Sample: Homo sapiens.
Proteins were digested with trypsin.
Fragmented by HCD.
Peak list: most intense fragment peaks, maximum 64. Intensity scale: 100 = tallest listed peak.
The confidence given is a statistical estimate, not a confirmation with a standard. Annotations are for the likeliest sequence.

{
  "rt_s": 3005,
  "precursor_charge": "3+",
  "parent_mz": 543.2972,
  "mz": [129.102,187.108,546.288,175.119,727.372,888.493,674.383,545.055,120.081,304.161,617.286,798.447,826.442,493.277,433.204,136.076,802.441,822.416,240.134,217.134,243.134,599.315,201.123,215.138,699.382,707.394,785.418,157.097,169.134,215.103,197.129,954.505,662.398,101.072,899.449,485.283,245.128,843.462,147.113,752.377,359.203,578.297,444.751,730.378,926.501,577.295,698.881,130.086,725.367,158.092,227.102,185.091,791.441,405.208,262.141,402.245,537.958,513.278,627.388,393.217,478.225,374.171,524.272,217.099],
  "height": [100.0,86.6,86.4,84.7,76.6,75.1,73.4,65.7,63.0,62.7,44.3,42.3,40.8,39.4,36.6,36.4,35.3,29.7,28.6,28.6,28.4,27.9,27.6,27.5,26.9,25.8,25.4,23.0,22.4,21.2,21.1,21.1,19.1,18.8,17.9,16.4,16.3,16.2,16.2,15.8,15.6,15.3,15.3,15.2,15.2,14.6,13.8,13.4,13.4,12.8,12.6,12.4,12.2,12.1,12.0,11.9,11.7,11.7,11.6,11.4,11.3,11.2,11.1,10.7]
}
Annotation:
175.119  y1
304.161  y2
433.204  y3
546.288  y4
674.383  y5
802.441  y6
707.394  y11++
215.103  b2
599.315  b5
727.372  b6
826.442  b7
954.505  b8
158.092  y1-NH3
785.418  y6-NH3
698.881  y11-NH3++
405.208  b7-NH3++
187.108  a2
699.382  a6
798.447  a7
926.501  a8
215.138  int. LE-CO
243.134  int. LE
513.278  int. LRDQ
101.072  immonium Q
Possible identities:
#1 DVLRDQVQKLEER [99%]
Modifications: none
Molecular formula: C68H118N22O24
Share of listed intensity explained: 49%
Backbone bonds with an ion: 9 of 12
Source protein: Centrosome-associated protein CEP250 (CEP250, Q9BV73)
Species: Homo sapiens
Precursor neutral mass: 1626.870 Da
Order not shown by the fragments: D1-V2, L3-D5